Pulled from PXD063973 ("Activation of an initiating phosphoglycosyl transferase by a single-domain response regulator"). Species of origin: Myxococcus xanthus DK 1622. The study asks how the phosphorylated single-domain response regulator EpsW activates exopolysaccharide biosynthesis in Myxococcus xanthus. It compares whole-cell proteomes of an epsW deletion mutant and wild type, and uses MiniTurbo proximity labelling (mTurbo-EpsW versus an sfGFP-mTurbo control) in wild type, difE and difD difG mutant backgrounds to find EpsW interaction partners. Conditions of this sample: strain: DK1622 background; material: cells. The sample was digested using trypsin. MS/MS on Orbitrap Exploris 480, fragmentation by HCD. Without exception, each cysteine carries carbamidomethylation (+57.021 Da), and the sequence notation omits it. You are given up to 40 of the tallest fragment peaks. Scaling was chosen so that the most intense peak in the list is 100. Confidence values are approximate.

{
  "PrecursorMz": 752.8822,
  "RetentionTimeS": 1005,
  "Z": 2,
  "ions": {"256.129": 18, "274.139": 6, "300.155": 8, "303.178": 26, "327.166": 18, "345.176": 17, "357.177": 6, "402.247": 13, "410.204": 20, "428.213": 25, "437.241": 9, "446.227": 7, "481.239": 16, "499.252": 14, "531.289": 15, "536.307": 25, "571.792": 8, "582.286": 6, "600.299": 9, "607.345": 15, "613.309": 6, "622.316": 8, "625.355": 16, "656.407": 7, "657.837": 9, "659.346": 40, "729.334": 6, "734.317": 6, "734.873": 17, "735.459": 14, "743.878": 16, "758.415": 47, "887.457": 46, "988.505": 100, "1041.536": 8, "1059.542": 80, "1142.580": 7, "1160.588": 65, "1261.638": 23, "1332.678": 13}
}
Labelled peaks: 303.178 y3 | 402.247 y4 | 531.289 y5 | 659.346 y6 | 758.415 y7 | 887.457 y8 | 988.505 y9 | 1059.542 y10 | 1160.588 y11 | 1261.638 y12 | 1332.678 y13 | 345.176 b4 | 446.227 b5 | 1041.536 y10-H2O | 1142.580 y11-H2O | 571.792 y11-H2O(2+) | 622.316 y12-H2O(2+) | 657.837 y13-H2O(2+) | 327.166 b4-H2O | 428.213 b5-H2O | 499.252 b6-H2O | 600.299 b7-H2O | 729.334 b8-H2O | 743.878 prec-H2O(2+) | 256.129 internal TAT-H2O | 274.139 internal TAT | 300.155 internal EVA | 357.177 internal EVQ
Sequence: ATATTATEVQEVAGR, probability 0.99
Chemical formula: C61H105N19O25; Calculated monoisotopic mass: 1503.7529 Da; Precursor error: -2.0 ppm; Intensity explained: 81%; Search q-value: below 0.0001; Taxon: Myxococcus xanthus; Order not shown by the fragments: A1-T2, A13-R15